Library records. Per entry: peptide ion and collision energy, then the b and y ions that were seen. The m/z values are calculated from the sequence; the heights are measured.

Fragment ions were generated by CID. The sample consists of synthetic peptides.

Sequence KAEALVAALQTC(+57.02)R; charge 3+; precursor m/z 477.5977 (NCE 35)
<pre>
165.095: 1 "b3 2+",
168.078: 1 "y2 2+",
175.119: 35 "y1",
200.139: 4 "b2",
200.613: 4 "b4 2+",
218.602: 13 "y3 2+",
257.155: 4 "b5 2+",
282.632: 115 "y4 2+",
306.689: 34 "b6 2+",
329.182: 12 "b3",
335.150: 271 "y2",
339.174: 230 "y5 2+",
342.208: 216 "b7 2+",
377.727: 819 "b8 2+",
400.219: 26 "b4",
410.211: 113 "y7 2+",
436.197: 705 "y3",
459.745: 42 "y8 2+",
498.298: 258 "b10 2+",
513.303: 129 "b5",
516.287: 3 "y9 2+",
551.805: 5 "y10 2+",
564.256: 999 "y4",
612.372: 249 "b6",
616.327: 7 "y11 2+",
628.837: 58 "b12 2+",
651.845: 13 "y12 2+",
677.340: 219 "y5",
683.409: 323 "b7",
748.377: 70 "y6",
754.446: 875 "b8",
819.414: 26 "y7",
867.530: 105 "b9",
918.483: 1 "y8",
995.588: 8 "b10",
1031.567: 1 "y9",
1096.636: 1 "b11"
</pre>

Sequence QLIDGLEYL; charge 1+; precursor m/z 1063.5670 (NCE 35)
<pre>
295.165: 1 "y2",
355.234: 22 "b3",
424.208: 33 "y3",
470.261: 105 "b4",
527.282: 128 "b5",
537.292: 15 "y4",
594.313: 35 "y5",
640.366: 200 "b6",
709.340: 204 "y6",
769.409: 557 "b7",
822.424: 182 "y7",
932.472: 999 "b8",
935.508: 12 "y8"
</pre>

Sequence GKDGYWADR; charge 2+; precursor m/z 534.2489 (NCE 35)
<pre>
175.119: 158 "y1",
186.124: 198 "b2",
274.135: 3 "y4 2+",
290.146: 49 "y2",
301.151: 165 "b3",
354.161: 2 "b6 2+",
358.172: 37 "b4",
361.183: 118 "y3",
441.691: 13 "y7 2+",
447.193: 10 "b8 2+",
505.738: 78 "y8 2+",
521.235: 114 "b5",
547.262: 434 "y4",
707.315: 73 "b6",
710.326: 167 "y5",
767.347: 537 "y6",
778.352: 39 "b7",
882.374: 999 "y7",
893.379: 254 "b8"
</pre>

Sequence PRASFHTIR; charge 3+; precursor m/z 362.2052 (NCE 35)
<pre>
127.584: 1 "b2 2+",
144.605: 1 "y2 2+",
206.619: 25 "b4 2+",
337.193: 123 "y5 2+",
380.709: 9 "y6 2+",
389.251: 999 "y3",
399.206: 281 "b7 2+",
412.230: 248 "b4",
416.227: 35 "y7 2+",
455.748: 109 "b8 2+",
494.278: 31 "y8 2+",
526.310: 105 "y4",
559.299: 679 "b5",
673.378: 3 "y5",
696.358: 9 "b6",
760.410: 3 "y6",
797.405: 1 "b7",
831.447: 1 "y7",
910.489: 1 "b8"
</pre>

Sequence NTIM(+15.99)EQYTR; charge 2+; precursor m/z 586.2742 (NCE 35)
<pre>
175.119: 27 "y1",
216.098: 135 "b2",
276.167: 133 "y2",
284.148: 21 "y4 2+",
329.182: 149 "b3",
422.187: 40 "y6 2+",
439.230: 245 "y3",
476.217: 117 "b4",
478.729: 500 "y7 2+",
529.253: 187 "y8 2+",
567.289: 138 "y4",
605.260: 33 "b5",
696.331: 332 "y5",
733.319: 77 "b6",
843.367: 999 "y6",
896.382: 73 "b7",
956.451: 545 "y7",
997.430: 43 "b8",
1057.498: 3 "y8"
</pre>

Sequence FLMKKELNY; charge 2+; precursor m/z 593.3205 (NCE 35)
<pre>
182.081: 58 "y1",
261.160: 306 "b2",
296.124: 90 "y2",
333.676: 9 "y5 2+",
389.220: 28 "b6 2+",
392.200: 47 "b3",
397.724: 21 "y6 2+",
409.208: 49 "y3",
445.762: 57 "b7 2+",
463.244: 513 "y7 2+",
502.784: 999 "b8 2+",
519.786: 259 "y8 2+",
520.295: 259 "b4",
538.251: 21 "y4",
648.390: 72 "b5",
666.346: 189 "y5",
777.433: 139 "b6",
794.441: 266 "y6",
890.517: 247 "b7",
925.481: 540 "y7",
1004.560: 69 "b8",
1038.565: 11 "y8"
</pre>

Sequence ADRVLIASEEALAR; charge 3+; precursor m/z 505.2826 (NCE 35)
<pre>
172.090: 1 "b3 2+",
175.119: 150 "y1",
180.124: 7 "y3 2+",
187.071: 27 "b2",
246.156: 622 "y2",
278.166: 18 "b5 2+",
280.164: 26 "y5 2+",
334.708: 132 "b6 2+",
343.172: 34 "b3",
344.685: 123 "y6 2+",
359.240: 708 "y3",
370.227: 315 "b7 2+",
388.201: 441 "y7 2+",
413.743: 291 "b8 2+",
423.719: 367 "y8 2+",
430.277: 961 "y4",
442.241: 54 "b4",
478.264: 551 "b9 2+",
480.261: 165 "y9 2+",
536.803: 10 "y10 2+",
542.785: 667 "b10 2+",
555.325: 294 "b5",
559.320: 999 "y5",
578.304: 653 "b11 2+",
586.338: 15 "y11 2+",
634.846: 890 "b12 2+",
668.409: 474 "b6",
670.364: 402 "b13 2+",
688.362: 290 "y6",
721.902: 6 "y13 2+",
739.446: 414 "b7",
775.394: 323 "y7",
826.478: 123 "b8",
846.432: 138 "y8",
955.521: 66 "b9",
959.516: 8 "y9",
1084.563: 4 "b10",
1155.600: 46 "b11"
</pre>

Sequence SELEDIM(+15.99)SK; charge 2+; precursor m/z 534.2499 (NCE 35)
<pre>
217.082: 385 "b2",
234.145: 19 "y2",
247.636: 1 "y4 2+",
305.149: 1 "y5 2+",
330.166: 71 "b3",
369.671: 3 "y6 2+",
381.180: 62 "y3",
426.213: 212 "y7 2+",
459.209: 76 "b4",
494.264: 46 "y4",
574.235: 34 "b5",
609.291: 163 "y5",
687.320: 40 "b6",
738.334: 231 "y6",
834.355: 18 "b7",
851.418: 999 "y7",
921.387: 29 "b8",
980.461: 2 "y8"
</pre>

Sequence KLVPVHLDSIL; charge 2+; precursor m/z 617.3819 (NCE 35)
<pre>
242.186: 52 "b2",
245.186: 75 "y2",
269.192: 5 "b5 2+",
332.218: 16 "y3",
341.255: 177 "b3",
349.198: 14 "y6 2+",
394.263: 5 "b7 2+",
438.307: 31 "b4",
447.245: 33 "y4",
447.258: 33 "y8 2+",
451.777: 60 "b8 2+",
495.293: 246 "b9 2+",
496.792: 54 "y9 2+",
537.376: 296 "b5",
551.835: 999 "b10 2+",
553.334: 64 "y10 2+",
560.329: 996 "y5",
674.435: 70 "b6",
697.388: 109 "y6",
787.519: 84 "b7",
796.456: 18 "y7",
893.509: 461 "y8",
902.546: 91 "b8",
989.578: 126 "b9",
992.578: 110 "y9",
1102.662: 117 "b10",
1105.662: 105 "y10"
</pre>

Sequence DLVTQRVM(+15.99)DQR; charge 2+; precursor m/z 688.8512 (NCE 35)
<pre>
229.118: 14 "b2",
303.178: 999 "y2",
328.187: 6 "b3",
332.658: 1 "y5 2+",
357.201: 4 "b6 2+",
418.204: 10 "y3",
429.234: 5 "b4",
474.738: 5 "y7 2+",
480.253: 1 "b8 2+",
525.261: 4 "y8 2+",
557.293: 5 "b5",
565.240: 14 "y4",
574.796: 10 "y9 2+",
631.338: 407 "y10 2+",
664.308: 18 "y5",
713.394: 18 "b6",
812.462: 15 "b7",
820.409: 2 "y6",
948.468: 1 "y7",
959.498: 78 "b8",
1049.516: 2 "y8",
1074.525: 975 "b9",
1148.584: 1 "y9",
1202.583: 16 "b10"
</pre>

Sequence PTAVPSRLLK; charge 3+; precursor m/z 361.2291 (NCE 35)
<pre>
147.113: 106 "y1",
187.144: 1 "y3 2+",
199.108: 178 "b2",
260.197: 17 "y2",
265.195: 1 "y4 2+",
270.145: 74 "b3",
308.711: 3 "y5 2+",
355.203: 119 "b7 2+",
357.237: 2 "y6 2+",
369.213: 97 "b4",
373.281: 14 "y3",
406.771: 291 "y7 2+",
411.745: 182 "b8 2+",
442.290: 569 "y8 2+",
466.266: 5 "b5",
468.287: 190 "b9 2+",
492.814: 999 "y9 2+",
529.382: 13 "y4",
553.298: 3 "b6",
616.414: 42 "y5",
709.399: 6 "b7",
713.467: 477 "y6",
812.535: 14 "y7",
822.483: 21 "b8"
</pre>

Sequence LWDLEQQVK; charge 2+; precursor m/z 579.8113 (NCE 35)
<pre>
246.181: 16 "y2",
300.171: 270 "b2",
316.174: 1 "y5 2+",
372.716: 1 "y6 2+",
374.240: 29 "y3",
415.198: 179 "b3",
430.230: 3 "y7 2+",
502.298: 109 "y4",
523.269: 108 "y8 2+",
528.282: 56 "b4",
631.341: 219 "y5",
657.324: 54 "b5",
744.425: 187 "y6",
785.383: 25 "b6",
859.452: 999 "y7",
913.441: 28 "b7",
1012.510: 115 "b8",
1045.531: 35 "y8"
</pre>